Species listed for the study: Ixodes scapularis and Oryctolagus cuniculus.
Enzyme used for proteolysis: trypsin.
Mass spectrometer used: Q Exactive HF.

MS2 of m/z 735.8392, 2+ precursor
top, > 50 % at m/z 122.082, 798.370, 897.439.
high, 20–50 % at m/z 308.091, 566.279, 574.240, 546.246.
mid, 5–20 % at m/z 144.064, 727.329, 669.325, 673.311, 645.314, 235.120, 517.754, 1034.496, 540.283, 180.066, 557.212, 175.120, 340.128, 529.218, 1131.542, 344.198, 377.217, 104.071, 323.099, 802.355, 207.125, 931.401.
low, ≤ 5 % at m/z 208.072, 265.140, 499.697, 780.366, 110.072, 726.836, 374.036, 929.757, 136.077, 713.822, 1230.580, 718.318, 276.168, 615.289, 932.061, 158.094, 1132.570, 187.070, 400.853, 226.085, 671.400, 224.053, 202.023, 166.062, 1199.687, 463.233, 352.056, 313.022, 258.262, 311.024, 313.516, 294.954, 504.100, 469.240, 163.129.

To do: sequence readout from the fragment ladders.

At charge 2+, a precursor m/z of 735.8392 gives a neutral mass of 1469.664 Da.

y ions read from the C-terminal end; the starting point is water plus a proton (19.018):
y1 175.120: +156.102 = R
y2 276.168: +101.048 = T
y3 377.217: +101.049 = T
y4 540.283: +163.066 = Y
y5 669.325: +129.042 = E
y6 798.370: +129.045 = E
y7 897.439: +99.069 = V
y8 1034.496: +137.057 = H
y9 1131.542: +97.046 = P
From the end of the y ladder to the whole peptide (MH+): 339.13 = unidentified residues

b-ion series, N-terminus onward, starting at 1.007 (a proton):
b(n) 226.085: +225.078 = unidentified residues
b(n) 340.128: +114.043 = N
b(n) 574.240: +234.112 = a gap consistent with A + Y, or F + S, or H + P
b(n) 673.311: +99.071 = V
b(n) 802.355: +129.044 = E
b(n) 931.401: +129.046 = E

These singly charged ions give only part of the sequence: [225.078 Da]NPHVEEYTTR.

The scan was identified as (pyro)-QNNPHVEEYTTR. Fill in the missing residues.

225.078 = (pyro)-QN (calculated 225.075)
Total: 1469.654 Da calculated, 1469.664 Da from the precursor.

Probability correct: 99%
Peak labels: imm(H) 110.072, imm(Y) 136.077, y1-NH3 158.094, y1 175.120, internal-PH-CO 207.125, b2-H2O 208.072, b2 226.085, internal-PH 235.120, y2 276.168, b3-NH3 323.099, b3 340.128, y3 377.217, internal-PHVE 463.233, y8(2+) 517.754, y4 540.283, a5 546.246, b5-NH3 557.212, y9(2+) 566.279, b5 574.240, a6 645.314, y5 669.325, b6 673.311, p-H2O(2+) 726.836, p-NH3(2+) 727.329, y6-H2O 780.366, y6 798.370, b7 802.355, y7 897.439, b8 931.401, y8 1034.496, y9 1131.542